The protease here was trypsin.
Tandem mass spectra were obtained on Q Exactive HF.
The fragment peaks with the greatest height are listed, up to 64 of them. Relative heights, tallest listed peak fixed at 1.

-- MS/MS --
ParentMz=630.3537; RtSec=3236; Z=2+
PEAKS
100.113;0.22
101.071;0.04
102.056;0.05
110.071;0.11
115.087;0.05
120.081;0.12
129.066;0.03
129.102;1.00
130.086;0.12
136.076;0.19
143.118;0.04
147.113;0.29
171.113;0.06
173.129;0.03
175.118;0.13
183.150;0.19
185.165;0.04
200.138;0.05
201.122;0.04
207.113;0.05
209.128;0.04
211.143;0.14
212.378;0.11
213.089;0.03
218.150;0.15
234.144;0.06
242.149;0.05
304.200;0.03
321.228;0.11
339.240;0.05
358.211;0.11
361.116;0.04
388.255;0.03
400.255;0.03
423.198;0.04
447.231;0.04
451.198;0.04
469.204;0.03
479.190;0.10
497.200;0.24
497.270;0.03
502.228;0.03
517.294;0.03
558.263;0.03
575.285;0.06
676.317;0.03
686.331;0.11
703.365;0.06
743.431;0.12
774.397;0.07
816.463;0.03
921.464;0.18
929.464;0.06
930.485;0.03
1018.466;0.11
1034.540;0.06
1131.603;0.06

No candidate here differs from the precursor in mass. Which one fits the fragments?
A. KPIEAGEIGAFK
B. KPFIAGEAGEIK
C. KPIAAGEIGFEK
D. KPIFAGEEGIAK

Result: D, KPIFAGEEGIAK. Looking at matched b and y ions, we get 5 for A, 6 for B, 5 for C and 11 for D.

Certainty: 99%
Annotation:
imm. E	102.06
imm. F	120.08
y1-H2O	129.10
y1-NH3	130.09
y1	147.11
y2-H2O	200.14
y2-NH3	201.12
b2-NH3	209.13
y2	218.15
internal GIA	242.15
b3-H2O	321.23
b3	339.24
internal PIF	358.21
y4	388.26
y5	517.29
y7-NH3	686.33
y7	703.37
y8	774.40
y9	921.46
b9	929.46
y10	1034.54
y11	1131.60